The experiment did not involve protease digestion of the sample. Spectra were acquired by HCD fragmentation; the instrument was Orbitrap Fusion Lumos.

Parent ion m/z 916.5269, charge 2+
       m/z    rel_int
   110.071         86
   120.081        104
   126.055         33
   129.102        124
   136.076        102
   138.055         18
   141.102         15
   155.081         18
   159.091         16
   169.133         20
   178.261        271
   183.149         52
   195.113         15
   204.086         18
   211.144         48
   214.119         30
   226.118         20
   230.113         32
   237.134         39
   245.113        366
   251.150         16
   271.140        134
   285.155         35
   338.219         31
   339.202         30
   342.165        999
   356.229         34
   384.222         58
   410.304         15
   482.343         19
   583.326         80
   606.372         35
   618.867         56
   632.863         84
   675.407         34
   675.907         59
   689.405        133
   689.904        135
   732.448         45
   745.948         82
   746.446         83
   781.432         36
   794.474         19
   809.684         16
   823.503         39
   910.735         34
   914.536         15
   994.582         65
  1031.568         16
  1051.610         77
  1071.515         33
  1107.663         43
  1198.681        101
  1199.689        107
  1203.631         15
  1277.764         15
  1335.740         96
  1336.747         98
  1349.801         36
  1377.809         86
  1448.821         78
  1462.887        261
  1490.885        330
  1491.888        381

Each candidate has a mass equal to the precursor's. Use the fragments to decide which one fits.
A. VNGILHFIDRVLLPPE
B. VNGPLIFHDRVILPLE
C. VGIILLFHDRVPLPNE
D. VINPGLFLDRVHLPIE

A = VNGILHFIDRVLLPPE. b and y ions matched to peaks: 18 for A, 2 for B, 0 for C and 0 for D.

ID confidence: confident
Fragment ions:
m/z 342.165: y3
m/z 1491.888: b13 iso1
m/z 245.113: y2
m/z 1490.885: b13
m/z 1462.887: a13
m/z 689.904: b12++ iso1
m/z 271.140: b3
m/z 689.405: b12++
m/z 1199.689: y10 iso1
m/z 120.081: F immonium
m/z 1198.681: y10
m/z 1336.747: y11 iso1
m/z 1335.740: y11
m/z 1377.809: b12
m/z 110.071: H immonium
m/z 632.863: b11++
m/z 746.446: b13++ iso1
m/z 745.948: b13++
m/z 583.326: b10++
m/z 1448.821: y12
m/z 1051.610: y9
m/z 384.222: b4
m/z 183.149: int. LP-CO
m/z 211.144: int. LP
m/z 823.503: y7
m/z 1349.801: a12
m/z 781.432: b7
m/z 285.155: int. NGI
m/z 356.229: a4
m/z 214.119: b2
m/z 482.343: int. RVLL
m/z 794.474: b14++
m/z 251.150: int. LH
m/z 195.113: int. PP